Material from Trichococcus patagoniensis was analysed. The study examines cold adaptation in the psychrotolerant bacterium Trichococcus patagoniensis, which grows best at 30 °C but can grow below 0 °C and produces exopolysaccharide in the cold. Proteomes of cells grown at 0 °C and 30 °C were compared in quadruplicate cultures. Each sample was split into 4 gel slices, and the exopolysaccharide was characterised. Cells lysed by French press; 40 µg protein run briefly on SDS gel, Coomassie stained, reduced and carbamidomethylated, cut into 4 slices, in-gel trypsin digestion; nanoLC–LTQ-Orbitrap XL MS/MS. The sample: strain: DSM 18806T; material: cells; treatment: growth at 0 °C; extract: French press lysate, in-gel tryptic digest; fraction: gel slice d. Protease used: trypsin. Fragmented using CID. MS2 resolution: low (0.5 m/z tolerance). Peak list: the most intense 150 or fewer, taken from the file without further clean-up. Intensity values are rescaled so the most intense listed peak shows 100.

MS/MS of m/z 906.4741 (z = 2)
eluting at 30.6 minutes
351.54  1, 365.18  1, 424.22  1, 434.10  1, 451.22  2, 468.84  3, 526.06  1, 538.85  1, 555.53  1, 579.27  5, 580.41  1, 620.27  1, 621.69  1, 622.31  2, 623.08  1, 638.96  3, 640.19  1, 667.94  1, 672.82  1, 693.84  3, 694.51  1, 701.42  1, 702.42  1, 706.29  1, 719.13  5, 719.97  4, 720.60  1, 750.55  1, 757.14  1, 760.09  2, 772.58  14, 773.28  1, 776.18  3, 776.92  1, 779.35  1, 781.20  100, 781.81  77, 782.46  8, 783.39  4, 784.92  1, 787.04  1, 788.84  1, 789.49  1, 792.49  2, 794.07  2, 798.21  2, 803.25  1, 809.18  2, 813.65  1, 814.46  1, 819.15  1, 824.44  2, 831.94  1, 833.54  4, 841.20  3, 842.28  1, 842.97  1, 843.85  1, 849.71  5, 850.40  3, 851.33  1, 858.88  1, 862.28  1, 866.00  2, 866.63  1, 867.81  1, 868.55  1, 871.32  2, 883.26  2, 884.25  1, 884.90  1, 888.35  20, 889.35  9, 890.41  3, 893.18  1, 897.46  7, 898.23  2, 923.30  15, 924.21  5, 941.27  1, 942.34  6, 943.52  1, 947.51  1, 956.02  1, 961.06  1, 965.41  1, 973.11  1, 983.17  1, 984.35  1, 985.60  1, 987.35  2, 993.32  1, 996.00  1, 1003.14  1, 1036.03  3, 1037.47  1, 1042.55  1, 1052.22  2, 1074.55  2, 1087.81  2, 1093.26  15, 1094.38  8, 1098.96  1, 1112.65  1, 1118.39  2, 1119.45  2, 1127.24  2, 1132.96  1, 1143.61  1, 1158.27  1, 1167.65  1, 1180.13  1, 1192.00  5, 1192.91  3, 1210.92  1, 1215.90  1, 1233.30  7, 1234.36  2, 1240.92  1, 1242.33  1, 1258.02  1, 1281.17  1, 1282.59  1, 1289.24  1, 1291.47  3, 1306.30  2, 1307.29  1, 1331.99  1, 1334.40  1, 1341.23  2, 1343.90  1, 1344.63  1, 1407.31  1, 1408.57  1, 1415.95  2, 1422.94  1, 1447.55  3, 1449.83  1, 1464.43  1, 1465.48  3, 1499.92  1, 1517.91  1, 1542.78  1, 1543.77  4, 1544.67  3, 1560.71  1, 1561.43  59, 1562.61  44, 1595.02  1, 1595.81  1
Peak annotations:
- 579.27: y5
- 809.18: y7 +DD
- 923.30: y9 +GG
- 1093.26: y11 +GI
- 1561.43: y16
- 781.20: y16(2+)
- 849.71: y17(2+) +H
- 719.13: b7
- 776.18: b8 +G
- 1233.30: b13
- 871.32: b9-18
- 772.58: y16-18(2+) or y16-17(2+)
- 897.46: precursor-18(2+)
- 580.41: y5 M+1
- 924.21: y9 M+1
- 1094.38: y11 M+1
- 1234.36: b13 M+1
- 1562.61: y16 M+1
Possible sequences: {"IHPGTNVGIGGDDTLFAK": "99%"}
Modifications: none
Formula: C80H126N22O26
Monoisotopic mass: 1810.9214 Da
Precursor error: +6.8 ppm
Bonds covered: 7 of 17
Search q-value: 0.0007